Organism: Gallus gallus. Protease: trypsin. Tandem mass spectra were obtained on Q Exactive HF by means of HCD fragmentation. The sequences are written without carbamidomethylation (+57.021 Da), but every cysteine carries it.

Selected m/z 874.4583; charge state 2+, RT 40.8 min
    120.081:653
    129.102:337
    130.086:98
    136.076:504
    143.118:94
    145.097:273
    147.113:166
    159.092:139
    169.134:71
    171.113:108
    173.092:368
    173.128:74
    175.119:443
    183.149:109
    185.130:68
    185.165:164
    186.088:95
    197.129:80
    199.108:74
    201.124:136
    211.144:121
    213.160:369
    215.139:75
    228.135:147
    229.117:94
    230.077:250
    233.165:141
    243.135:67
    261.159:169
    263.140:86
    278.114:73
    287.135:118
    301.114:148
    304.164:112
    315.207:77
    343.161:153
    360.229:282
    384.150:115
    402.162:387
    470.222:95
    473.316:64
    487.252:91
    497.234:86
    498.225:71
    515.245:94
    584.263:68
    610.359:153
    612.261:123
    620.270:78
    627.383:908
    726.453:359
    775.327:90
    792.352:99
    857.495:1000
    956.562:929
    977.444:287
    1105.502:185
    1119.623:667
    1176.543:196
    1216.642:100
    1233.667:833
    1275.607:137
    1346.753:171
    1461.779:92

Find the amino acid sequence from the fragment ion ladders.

Taking the precursor at m/z 874.4583 with its charge of 2+, we get a neutral mass of 1746.902 Da.

Starting from water plus a proton (19.018), the y series reads from the C-terminus:
y1 175.119: +156.101 = R
y2 304.164: +129.045 = E
y? 627.383: +323.219 = a stretch of undetermined residues
y? 726.453: +99.070 = V
y? 857.495: +131.042 = M
y? 956.562: +99.067 = V
y? 1119.623: +163.061 = Y
y? 1233.667: +114.044 = N
y? 1346.753: +113.086 = L/I
y? 1461.779: +115.026 = D
Delta (MH+ - last y): 286.13 = a stretch of undetermined residues

The b series is read from the N-terminus and starts from a proton (1.007):
b2 173.092: +172.085 = a gap that could be A + T
b3 287.135: +114.043 = N
b4 402.162: +115.027 = D
b5 515.245: +113.083 = L/I
b7 792.352: +277.107 = a gap that could be N + Y

These singly charged ions give only part of the sequence: <172.085>NDLNYVMV<323.219>ER. Each L may be isoleucine.

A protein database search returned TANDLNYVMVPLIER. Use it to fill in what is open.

TA weighs 172.085, for the gap of 172.085.
PLI weighs 323.221, for the gap of 323.219.
Its calculated mass is 1746.897 Da, and the precursor gives 1746.902.

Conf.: confident
Interpreted peaks: y1 at 175.119, y2 at 304.164, y5 at 627.383, y6 at 726.453, y7 at 857.495, y8 at 956.562, y9 at 1119.623, y10 at 1233.667, y11 at 1346.753, y12 at 1461.779, b2 at 173.092, b3 at 287.135, b4 at 402.162, b5 at 515.245, b7 at 792.352, y5-NH3 at 610.359, y10-NH3 at 1216.642, b4-H2O at 384.150, b5-H2O at 497.234, b5-NH3 at 498.225, b6-NH3 at 612.261, b7-NH3 at 775.327, a2 at 145.097, a5 at 487.252, int(VP-CO) at 169.134, int(PL-CO) at 183.149, int(AN) at 186.088, int(VP) at 197.129, int(DL-CO) at 201.124, int(PL) at 211.144, int(IE-CO) at 215.139, int(LN) at 228.135, int(DL) at 229.117, int(ND) at 230.077, int(IE) at 243.135, int(YV) at 263.140, int(NY) at 278.114, int(AND) at 301.114, int(NDL) at 343.161, Imm-Y at 136.076